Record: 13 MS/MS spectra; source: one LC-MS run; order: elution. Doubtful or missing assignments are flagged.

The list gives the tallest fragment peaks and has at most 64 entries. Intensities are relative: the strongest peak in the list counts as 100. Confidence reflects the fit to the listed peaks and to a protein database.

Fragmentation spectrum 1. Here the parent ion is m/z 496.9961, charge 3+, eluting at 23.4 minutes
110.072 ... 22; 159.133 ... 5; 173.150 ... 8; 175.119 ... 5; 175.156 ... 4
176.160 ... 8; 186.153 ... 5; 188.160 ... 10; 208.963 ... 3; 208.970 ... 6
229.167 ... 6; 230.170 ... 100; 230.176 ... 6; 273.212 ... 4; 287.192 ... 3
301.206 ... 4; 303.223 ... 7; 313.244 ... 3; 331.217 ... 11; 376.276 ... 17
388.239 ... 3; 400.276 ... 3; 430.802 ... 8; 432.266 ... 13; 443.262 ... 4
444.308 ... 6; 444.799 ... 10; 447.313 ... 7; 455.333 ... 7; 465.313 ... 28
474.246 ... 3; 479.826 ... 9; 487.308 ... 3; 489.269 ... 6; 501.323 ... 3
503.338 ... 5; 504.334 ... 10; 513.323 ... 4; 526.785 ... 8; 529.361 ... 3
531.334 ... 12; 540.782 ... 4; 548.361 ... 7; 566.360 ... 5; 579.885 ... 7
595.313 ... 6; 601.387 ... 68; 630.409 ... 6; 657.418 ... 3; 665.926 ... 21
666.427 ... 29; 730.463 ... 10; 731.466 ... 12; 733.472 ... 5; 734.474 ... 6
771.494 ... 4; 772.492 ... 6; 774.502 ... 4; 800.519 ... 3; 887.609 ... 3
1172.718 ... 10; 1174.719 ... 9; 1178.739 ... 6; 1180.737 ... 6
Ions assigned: y1 = 376.276 | y4 = 887.609 | y4(2+) = 444.308 | b1 = 301.206 | b2 = 400.276 | b3 = 501.323 | a1 = 273.212 | cleaved tag = 230.170
ID: [+229.1629]-AVTTPGK[+229.1629]K[+229.1629]
Probability: 30%
Alternatives: [+229.1629]-SITK[+229.1629]PAGK[+229.1629] - 15%; [+229.1629]-SITK[+229.1629]APGK[+229.1629] - 10%

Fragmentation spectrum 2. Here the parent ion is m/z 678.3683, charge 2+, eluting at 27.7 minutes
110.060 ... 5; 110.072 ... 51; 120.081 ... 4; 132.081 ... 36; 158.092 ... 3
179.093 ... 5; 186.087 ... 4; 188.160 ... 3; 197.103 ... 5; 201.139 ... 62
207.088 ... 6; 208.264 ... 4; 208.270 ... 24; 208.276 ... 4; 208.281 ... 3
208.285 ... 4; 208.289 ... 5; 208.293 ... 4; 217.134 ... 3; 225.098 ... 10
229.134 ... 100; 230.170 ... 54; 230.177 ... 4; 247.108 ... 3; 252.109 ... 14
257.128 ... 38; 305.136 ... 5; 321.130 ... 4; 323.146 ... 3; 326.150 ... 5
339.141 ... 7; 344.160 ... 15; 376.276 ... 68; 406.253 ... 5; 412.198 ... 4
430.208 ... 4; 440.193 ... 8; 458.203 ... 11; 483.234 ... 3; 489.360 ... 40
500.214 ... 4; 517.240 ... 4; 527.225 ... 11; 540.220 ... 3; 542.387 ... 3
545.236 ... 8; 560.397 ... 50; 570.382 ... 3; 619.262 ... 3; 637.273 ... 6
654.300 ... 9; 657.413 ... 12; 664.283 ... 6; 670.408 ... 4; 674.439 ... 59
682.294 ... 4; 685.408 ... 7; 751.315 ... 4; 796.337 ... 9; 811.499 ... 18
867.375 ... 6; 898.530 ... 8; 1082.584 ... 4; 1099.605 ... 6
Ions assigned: -
ID: no confident match

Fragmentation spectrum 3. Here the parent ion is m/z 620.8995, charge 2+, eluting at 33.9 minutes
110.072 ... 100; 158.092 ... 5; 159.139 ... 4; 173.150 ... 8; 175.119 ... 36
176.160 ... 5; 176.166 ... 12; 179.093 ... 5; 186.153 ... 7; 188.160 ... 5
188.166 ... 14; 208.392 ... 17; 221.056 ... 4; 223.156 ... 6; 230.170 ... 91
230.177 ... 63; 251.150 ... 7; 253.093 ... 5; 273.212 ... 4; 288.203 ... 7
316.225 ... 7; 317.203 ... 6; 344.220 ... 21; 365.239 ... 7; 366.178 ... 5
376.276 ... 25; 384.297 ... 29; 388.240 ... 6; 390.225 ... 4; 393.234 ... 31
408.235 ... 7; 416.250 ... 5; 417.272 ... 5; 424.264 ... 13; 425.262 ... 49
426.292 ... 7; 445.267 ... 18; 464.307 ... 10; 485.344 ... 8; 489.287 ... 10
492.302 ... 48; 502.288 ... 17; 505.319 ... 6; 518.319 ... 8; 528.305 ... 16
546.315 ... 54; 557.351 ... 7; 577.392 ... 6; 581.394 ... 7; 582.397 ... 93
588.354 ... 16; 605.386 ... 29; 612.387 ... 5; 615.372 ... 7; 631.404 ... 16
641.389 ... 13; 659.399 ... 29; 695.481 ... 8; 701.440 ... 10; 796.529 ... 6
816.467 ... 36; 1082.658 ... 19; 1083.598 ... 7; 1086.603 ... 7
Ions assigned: -
ID: not identified

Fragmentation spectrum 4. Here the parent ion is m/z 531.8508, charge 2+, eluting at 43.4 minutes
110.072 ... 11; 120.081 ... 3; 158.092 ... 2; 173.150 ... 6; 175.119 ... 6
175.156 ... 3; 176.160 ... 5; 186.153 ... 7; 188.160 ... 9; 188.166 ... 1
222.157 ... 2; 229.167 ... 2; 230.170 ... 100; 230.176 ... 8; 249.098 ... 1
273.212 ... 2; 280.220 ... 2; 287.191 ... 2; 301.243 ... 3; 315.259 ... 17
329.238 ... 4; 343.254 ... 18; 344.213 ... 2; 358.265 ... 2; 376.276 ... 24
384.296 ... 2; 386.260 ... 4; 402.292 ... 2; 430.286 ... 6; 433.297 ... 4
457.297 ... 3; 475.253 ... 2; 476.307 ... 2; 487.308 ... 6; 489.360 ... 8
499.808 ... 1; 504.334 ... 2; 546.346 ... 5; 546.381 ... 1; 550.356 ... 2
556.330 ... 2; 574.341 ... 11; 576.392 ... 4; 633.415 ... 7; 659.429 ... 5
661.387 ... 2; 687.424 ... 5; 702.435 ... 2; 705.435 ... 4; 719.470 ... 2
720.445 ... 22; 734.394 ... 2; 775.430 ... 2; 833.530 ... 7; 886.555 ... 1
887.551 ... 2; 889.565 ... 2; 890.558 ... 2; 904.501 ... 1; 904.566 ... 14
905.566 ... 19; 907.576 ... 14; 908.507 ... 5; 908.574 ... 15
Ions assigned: -
ID: no confident match

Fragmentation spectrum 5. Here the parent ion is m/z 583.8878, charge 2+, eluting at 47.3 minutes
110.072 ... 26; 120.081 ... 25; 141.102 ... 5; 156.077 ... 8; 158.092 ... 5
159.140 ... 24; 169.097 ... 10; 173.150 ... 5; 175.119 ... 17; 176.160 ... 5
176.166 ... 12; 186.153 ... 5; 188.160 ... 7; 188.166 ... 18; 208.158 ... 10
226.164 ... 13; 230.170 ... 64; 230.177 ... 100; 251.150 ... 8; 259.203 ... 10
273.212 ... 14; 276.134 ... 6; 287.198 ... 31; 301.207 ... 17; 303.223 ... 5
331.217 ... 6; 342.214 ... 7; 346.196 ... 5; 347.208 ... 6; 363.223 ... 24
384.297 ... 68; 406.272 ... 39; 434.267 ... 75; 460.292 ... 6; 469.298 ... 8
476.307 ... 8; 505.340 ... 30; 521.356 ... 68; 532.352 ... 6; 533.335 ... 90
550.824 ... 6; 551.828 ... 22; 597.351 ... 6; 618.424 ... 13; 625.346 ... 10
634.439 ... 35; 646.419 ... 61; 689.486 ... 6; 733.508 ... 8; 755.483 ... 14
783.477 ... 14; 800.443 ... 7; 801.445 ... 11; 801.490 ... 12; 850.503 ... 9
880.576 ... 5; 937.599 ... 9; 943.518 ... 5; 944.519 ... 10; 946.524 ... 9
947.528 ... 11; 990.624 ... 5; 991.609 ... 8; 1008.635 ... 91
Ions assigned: -
ID: unidentified

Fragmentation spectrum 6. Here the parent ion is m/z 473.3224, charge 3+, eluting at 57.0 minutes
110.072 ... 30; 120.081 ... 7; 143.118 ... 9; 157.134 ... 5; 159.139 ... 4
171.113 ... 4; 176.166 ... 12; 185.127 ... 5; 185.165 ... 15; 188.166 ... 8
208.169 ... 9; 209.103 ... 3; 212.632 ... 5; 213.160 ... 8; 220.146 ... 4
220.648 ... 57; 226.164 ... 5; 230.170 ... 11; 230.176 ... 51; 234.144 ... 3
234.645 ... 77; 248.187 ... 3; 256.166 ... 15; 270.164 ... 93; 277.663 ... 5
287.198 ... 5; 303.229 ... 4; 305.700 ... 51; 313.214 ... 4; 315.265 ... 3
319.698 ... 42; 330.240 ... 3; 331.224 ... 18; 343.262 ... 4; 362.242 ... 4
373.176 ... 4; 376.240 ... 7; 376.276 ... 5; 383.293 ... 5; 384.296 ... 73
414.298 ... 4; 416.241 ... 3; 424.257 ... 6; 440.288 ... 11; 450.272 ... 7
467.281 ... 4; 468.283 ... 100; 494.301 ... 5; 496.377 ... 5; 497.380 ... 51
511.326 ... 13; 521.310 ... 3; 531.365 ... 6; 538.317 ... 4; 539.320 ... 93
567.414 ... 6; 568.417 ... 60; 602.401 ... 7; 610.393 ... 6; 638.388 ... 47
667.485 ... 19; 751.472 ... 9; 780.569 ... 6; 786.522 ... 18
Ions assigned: -
ID: no confident match

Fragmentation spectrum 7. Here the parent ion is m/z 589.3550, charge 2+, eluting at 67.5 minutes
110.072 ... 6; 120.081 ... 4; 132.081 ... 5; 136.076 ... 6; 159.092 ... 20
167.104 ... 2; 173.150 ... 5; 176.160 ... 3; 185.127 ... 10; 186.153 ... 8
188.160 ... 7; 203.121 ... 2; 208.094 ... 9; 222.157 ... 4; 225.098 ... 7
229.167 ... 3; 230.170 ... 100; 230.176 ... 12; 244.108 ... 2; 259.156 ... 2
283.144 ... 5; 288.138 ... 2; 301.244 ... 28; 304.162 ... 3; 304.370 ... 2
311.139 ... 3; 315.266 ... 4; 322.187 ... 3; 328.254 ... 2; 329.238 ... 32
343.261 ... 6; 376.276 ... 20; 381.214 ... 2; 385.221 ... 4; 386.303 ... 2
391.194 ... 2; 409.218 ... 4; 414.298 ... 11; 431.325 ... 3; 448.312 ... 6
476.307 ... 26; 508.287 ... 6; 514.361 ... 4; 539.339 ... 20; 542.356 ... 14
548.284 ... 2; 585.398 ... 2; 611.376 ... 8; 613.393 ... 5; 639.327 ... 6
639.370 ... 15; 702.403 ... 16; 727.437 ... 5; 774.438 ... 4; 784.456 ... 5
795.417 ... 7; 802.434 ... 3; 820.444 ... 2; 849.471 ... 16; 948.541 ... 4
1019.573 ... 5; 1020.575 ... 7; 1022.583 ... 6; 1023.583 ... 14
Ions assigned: -
ID: unknown

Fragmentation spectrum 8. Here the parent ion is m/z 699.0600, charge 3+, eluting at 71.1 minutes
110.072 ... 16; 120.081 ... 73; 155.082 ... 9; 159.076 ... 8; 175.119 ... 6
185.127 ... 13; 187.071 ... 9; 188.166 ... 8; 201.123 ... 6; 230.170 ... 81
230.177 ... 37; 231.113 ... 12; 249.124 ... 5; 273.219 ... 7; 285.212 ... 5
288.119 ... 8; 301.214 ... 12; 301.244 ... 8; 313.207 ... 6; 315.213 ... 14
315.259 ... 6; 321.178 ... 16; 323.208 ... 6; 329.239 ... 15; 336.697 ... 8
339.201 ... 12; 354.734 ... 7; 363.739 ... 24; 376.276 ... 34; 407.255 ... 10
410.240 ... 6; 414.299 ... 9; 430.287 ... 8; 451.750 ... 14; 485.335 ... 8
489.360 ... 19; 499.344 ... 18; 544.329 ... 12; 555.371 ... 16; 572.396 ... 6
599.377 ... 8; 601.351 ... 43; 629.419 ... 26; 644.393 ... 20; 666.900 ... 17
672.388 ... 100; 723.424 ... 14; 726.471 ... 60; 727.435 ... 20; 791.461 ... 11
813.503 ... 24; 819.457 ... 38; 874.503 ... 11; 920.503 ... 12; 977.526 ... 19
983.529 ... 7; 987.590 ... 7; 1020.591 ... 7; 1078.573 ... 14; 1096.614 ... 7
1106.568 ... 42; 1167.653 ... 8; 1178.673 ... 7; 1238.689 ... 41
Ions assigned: -
ID: not identified

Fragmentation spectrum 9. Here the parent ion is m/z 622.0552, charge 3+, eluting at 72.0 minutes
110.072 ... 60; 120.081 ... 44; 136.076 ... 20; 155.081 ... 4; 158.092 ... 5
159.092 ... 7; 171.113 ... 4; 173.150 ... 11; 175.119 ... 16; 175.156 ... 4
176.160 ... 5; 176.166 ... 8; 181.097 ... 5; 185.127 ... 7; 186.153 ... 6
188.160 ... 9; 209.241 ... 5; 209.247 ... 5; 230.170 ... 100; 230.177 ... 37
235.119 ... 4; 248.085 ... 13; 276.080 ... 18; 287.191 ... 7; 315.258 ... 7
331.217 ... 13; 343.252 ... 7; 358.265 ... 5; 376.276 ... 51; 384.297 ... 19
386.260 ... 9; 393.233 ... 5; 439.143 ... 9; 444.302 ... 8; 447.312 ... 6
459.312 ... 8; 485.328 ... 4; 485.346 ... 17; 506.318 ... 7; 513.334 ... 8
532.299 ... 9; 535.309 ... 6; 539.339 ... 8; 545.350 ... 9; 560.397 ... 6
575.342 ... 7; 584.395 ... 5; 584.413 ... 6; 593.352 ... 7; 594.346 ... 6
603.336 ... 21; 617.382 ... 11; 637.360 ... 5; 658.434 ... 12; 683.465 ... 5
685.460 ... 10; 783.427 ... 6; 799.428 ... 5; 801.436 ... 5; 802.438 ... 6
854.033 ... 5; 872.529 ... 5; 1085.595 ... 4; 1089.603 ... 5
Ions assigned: -
ID: no reliable match

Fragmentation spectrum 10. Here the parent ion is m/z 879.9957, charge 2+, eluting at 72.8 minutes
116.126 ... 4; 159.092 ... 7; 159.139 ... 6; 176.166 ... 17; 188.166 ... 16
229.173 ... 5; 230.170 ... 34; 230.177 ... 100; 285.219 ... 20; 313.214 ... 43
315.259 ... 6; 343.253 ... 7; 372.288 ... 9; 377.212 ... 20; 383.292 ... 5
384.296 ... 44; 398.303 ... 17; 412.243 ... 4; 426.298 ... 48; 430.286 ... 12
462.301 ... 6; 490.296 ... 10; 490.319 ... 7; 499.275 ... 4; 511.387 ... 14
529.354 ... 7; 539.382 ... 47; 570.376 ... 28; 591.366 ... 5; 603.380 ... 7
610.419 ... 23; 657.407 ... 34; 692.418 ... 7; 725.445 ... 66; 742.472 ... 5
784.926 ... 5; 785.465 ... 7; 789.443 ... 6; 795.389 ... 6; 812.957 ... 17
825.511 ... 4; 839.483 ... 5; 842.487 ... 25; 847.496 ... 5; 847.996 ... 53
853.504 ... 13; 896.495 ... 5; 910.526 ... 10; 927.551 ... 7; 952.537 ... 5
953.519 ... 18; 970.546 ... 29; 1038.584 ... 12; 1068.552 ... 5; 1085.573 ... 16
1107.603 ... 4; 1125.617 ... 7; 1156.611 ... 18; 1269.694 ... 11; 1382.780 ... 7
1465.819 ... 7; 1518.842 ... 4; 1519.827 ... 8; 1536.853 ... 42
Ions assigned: y5 = 853.504 | y8 = 1156.611 | y9 = 1269.694 | y10 = 1382.780 | b1 = 377.212 | b2 = 490.296 | b3 = 603.380 | y2-NH3 = 430.286 | a2 = 462.301 | prec-CH4SO(2+) = 847.996 | cleaved tag = 230.170
ID: [+229.1629]-M[+15.9949]LISSEYSRAK[+229.1629]
Probability: 45%
Alternatives: -

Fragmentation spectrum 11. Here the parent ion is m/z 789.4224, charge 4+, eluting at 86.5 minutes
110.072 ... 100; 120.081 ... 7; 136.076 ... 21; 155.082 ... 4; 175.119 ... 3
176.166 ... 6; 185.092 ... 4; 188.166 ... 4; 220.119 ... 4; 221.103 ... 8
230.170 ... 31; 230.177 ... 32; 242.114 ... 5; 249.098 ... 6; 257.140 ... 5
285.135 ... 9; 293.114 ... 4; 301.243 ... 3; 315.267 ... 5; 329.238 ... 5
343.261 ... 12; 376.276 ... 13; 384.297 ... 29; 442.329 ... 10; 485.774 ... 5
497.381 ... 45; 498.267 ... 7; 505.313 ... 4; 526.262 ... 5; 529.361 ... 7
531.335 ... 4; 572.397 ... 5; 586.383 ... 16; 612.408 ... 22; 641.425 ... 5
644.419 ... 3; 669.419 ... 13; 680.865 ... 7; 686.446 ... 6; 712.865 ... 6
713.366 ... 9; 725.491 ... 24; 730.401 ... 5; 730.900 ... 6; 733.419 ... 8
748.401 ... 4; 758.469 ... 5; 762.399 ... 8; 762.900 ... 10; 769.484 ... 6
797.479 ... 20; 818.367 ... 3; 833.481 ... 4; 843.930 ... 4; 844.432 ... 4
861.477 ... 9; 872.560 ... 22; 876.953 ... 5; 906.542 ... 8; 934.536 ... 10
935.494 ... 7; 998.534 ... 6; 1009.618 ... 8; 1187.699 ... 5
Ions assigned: -
ID: no reliable match

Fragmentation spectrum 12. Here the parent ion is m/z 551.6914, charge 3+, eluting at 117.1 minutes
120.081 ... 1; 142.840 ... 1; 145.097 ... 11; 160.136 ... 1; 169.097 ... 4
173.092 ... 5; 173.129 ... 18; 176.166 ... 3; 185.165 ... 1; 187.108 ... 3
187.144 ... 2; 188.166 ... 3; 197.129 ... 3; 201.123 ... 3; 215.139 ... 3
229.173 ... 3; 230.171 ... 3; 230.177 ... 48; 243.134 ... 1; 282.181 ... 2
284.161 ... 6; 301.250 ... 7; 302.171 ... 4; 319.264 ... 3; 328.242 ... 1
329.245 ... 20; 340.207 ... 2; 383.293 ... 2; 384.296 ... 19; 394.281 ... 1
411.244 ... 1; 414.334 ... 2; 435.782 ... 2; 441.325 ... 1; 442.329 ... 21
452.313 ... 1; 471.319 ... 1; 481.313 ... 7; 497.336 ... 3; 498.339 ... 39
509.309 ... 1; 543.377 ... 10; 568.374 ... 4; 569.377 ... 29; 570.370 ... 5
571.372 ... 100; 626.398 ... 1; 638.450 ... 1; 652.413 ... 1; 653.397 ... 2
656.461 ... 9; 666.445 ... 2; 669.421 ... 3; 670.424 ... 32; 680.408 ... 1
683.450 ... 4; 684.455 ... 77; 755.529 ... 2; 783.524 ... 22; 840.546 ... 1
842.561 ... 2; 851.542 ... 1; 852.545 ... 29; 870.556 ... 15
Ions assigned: -
ID: none found

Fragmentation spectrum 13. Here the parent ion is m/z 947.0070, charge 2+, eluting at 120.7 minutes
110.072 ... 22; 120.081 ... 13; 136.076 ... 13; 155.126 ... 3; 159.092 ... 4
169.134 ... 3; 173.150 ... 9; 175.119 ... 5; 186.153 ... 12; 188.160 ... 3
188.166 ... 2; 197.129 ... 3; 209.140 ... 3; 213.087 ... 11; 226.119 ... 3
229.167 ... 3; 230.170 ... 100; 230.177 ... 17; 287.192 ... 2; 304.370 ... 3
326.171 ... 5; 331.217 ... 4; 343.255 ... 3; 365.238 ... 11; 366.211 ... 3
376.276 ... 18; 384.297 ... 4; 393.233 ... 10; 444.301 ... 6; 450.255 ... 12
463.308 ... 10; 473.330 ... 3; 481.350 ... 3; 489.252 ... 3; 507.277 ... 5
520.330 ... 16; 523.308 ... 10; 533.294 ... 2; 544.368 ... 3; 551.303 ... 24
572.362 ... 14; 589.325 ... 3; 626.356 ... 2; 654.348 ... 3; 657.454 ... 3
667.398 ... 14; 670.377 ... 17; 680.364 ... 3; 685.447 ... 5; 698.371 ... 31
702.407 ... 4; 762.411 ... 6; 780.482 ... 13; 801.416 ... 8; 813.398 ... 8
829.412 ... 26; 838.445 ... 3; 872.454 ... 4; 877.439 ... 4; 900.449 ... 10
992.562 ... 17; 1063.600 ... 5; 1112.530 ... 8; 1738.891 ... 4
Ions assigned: -
ID: unidentified

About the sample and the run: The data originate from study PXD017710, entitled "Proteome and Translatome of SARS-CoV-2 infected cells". Sample origin: Homo sapiens. The sample: run type: fraction series; material: cells; fraction: 7. The peptides result from digestion with trypsin. The peptide ions were fragmented by HCD; the mass spectrometer was Q Exactive HF.